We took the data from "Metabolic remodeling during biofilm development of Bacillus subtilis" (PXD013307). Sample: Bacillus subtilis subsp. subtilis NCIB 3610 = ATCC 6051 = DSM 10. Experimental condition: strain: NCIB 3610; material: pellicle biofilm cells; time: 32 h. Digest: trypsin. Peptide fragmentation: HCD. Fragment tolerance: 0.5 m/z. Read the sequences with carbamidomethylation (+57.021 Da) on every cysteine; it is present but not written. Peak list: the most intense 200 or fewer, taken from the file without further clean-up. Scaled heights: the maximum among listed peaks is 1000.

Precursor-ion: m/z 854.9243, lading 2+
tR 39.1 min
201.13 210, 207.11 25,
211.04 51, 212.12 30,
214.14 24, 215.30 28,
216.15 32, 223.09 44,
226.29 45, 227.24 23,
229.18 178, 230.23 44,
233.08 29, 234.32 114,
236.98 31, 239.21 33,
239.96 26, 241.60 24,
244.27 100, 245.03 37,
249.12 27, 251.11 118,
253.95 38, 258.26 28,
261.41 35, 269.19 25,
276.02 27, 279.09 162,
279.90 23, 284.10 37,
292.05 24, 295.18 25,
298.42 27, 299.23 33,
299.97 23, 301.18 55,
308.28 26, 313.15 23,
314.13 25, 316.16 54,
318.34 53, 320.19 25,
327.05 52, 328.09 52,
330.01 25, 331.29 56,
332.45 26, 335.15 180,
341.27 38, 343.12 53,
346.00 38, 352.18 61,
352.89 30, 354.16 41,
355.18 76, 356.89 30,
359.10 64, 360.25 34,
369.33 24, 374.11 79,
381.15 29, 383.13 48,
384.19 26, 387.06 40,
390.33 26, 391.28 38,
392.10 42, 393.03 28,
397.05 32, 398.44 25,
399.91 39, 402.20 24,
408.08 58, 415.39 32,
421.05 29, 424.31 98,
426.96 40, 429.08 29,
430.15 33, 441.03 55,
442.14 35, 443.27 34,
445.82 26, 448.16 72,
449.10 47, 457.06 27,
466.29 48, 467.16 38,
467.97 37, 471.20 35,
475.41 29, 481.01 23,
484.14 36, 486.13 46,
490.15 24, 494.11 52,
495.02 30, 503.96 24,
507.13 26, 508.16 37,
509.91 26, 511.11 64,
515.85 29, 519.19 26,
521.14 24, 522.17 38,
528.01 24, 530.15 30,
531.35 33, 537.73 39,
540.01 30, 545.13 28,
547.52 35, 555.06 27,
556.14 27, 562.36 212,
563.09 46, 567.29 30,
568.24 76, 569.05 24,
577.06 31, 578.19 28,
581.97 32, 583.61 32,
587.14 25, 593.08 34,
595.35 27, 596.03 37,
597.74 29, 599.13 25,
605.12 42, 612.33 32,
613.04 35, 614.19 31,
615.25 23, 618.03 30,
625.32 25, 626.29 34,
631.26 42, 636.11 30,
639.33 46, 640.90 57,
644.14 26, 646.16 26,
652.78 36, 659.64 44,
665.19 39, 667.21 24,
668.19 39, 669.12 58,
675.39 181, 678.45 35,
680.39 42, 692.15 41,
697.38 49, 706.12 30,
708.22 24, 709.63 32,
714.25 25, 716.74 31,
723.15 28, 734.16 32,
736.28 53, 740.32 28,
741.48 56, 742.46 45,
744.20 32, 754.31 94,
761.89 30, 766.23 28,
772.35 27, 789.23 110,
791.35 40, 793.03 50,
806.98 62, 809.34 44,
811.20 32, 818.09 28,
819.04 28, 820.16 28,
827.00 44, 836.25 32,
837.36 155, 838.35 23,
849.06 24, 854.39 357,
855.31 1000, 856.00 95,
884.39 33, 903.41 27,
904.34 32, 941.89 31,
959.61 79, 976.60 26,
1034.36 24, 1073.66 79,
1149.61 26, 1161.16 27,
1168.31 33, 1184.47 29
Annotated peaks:
a2 201.13
b2 229.18
y2 234.32
y3 335.15
b3-18 374.11
y5 562.36
y6 675.39
b8-18 903.41
b8-17 904.34
y9 959.61
y10 1073.66
Sequence: EVYDENGNIINLTSK, firm, 99%
Mods: none | Bond coverage: 7 of 14 | From protein: Transcriptional regulatory protein CssR (cssR, O32192) | Protein positions: 145-159 | Protein's organism: Bacillus subtilis